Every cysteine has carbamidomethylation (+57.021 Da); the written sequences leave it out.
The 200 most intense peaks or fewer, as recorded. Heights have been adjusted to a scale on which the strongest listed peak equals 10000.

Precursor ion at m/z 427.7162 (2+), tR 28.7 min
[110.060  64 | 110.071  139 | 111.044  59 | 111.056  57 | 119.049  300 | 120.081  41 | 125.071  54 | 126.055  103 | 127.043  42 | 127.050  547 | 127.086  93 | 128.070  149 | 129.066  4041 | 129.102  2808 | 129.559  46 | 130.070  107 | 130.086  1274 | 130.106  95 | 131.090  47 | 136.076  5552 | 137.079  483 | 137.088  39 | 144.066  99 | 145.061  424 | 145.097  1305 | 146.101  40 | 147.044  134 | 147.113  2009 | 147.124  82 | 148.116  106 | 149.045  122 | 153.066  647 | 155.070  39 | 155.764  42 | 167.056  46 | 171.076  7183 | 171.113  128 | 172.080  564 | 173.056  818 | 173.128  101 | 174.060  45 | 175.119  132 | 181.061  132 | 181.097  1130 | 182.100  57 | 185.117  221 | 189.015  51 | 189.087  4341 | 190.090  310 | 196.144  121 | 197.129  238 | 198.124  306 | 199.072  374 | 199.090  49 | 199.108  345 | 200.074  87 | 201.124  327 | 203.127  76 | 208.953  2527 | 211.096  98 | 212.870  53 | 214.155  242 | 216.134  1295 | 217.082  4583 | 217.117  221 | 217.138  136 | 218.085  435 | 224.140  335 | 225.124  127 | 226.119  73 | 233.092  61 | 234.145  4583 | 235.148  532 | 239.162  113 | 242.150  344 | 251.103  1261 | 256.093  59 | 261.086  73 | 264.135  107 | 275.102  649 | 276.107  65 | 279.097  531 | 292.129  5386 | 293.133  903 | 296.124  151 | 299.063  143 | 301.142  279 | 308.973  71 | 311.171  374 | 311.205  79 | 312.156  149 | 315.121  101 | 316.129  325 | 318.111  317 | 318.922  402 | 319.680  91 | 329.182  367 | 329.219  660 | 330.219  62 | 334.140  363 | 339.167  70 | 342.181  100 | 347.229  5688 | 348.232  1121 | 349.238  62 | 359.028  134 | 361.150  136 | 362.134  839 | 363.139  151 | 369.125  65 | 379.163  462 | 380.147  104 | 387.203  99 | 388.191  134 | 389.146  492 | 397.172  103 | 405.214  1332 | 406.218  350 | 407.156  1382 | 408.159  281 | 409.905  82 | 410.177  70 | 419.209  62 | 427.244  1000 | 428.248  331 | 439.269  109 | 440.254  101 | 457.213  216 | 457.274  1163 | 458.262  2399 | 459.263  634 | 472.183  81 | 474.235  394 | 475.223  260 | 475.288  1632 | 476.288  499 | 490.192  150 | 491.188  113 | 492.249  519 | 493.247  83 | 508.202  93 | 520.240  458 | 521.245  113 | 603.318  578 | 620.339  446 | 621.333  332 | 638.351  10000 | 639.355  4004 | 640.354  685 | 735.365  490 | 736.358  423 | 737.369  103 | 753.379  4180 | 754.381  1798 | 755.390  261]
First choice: TDYQLSK
Est. probability: 99%
Calculated monoisotopic mass: 853.4181 Da; Precursor mass error: -0.4 ppm; Intensity explained: 71%; Precursor neutral mass: 853.418 Da; Residues the ladder does not order: none
Ions assigned:
- y1, 147.11
- y2, 234.15
- y3, 347.23
- y4, 475.29
- y5, 638.35
- y5²⁺, 319.68
- y6, 753.38
- b2, 217.08
- b3, 380.15
- b4, 508.20
- y1-H2O, 129.10
- y1-NH3, 130.09
- y2-H2O, 216.13
- y2-NH3, 217.12
- y3-H2O, 329.22
- y4-H2O, 457.27
- y4-NH3, 458.26
- y5-H2O, 620.34
- y6-H2O, 735.37
- y6-NH3, 736.36
- b2-H2O, 199.07
- b3-H2O, 362.13
- b4-H2O, 490.19
- a2, 189.09
- LS-CO internal, 173.13
- LS internal, 201.12
- QL-CO internal, 214.16
- QL internal, 242.15
- DY-CO internal, 251.10
- YQ-CO internal, 264.14
- DY internal, 279.10
- YQ internal, 292.13
- QLS-H2O internal, 311.17
- QLS internal, 329.18
- YQL internal, 405.21
- DYQ internal, 407.16
- YQLS internal, 492.25
- DYQL internal, 520.24
- immonium Y, 136.08
- y1-NH3+i, 131.09
- immonium Y+i, 137.08
- y1+i, 148.12
- a2+i, 190.09
- b2-H2O+i, 200.07
- y2-H2O+i, 217.14
- b2+i, 218.09
- y2+i, 235.15
- YQ internal+i, 293.13
- y3+i, 348.23
- y3+2i, 349.24
- b3-H2O+i, 363.14
- YQL internal+i, 406.22
- DYQ internal+i, 408.16
- y4-NH3+i, 459.26
- y4+i, 476.29
- YQLS internal+i, 493.25
- DYQL internal+i, 521.25
- y5+i, 639.36
- y5+2i, 640.35
- y6-NH3+i, 737.37
- y6+i, 754.38
- y6+2i, 755.39

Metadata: Taxonomy: Homo sapiens. Fragmentation technique: HCD.